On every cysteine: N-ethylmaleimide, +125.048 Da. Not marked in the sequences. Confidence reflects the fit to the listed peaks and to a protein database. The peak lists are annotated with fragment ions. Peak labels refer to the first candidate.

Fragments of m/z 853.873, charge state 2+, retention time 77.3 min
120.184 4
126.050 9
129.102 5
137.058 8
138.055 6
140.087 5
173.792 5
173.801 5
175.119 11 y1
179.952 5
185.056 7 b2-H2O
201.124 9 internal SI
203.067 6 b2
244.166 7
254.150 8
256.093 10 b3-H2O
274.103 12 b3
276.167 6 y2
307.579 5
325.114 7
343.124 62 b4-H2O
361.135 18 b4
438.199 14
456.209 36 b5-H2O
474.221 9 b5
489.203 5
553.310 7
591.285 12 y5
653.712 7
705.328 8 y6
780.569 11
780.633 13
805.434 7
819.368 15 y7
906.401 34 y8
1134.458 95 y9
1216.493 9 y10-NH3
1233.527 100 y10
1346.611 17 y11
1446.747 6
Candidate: DSASIVCSNNSNNTR (high)
Calculated monoisotopic mass: 1705.7326 Da | Matched intensity: 76%

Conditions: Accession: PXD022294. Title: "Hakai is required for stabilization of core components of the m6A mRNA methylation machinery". The sample comes from Drosophila melanogaster. Sample details: strain: S2R+; material: cells; genotype: control knockdown (lacZ dsRNA). Cleaved with trypsin. Acquisition details: instrument Q Exactive Plus, fragmentation HCD.